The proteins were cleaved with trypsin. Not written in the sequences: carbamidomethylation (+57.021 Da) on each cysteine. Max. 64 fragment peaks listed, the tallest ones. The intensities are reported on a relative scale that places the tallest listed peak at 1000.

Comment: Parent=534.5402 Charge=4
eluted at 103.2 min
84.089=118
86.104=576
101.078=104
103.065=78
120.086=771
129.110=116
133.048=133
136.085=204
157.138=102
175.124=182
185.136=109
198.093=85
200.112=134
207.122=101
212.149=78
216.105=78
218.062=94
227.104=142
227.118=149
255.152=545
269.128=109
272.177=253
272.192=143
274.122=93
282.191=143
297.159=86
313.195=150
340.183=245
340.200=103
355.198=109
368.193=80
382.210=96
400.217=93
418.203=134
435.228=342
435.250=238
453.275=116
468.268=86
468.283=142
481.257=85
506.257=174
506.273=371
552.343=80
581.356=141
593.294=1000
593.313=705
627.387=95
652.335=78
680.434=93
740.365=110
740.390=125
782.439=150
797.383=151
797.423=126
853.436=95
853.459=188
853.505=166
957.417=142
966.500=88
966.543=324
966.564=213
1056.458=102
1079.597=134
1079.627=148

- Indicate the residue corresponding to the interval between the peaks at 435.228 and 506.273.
  The residue matching the gap of 71.045 is alanine (A), residue mass 71.037.

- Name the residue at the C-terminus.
  That is arginine (R).

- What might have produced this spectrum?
  IAQSVKPEIIVCGFSAYPR
Assignment confidence: 99%

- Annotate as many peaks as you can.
  593.313 y5 | 255.152 y2-NH3 | 506.273 y4 | 435.228 y3 | 272.177 y2 | 340.183 int. PEI | 966.564 b9 | 853.459 b8 | 175.124 y1 | 797.383 y7 | 313.195 b3 | 1079.627 b10 | 468.283 int. KPEI | 957.417 y8 | 581.356 b11-NH3++ | 418.203 y3-NH3 | 453.275 int. PEII | 129.110 immonium R | 740.365 y6 | 355.198 int. KPE | 157.138 a2 | 1056.458 y9 | 382.210 b4-H2O | 627.387 b6 | 400.217 b4 | 297.159 y5++ | 552.343 int. PEIIV

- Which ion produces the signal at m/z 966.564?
  At m/z 966.564: b9, corresponding to the first 9 residues (IAQSVKPEI), charge 1+.

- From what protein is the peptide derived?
  Serine hydroxymethyltransferase (glyA, P56089, Helicobacter pylori), residues 158 to 176.

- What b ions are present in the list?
  b3, b4, b6, b8, b9 and b10.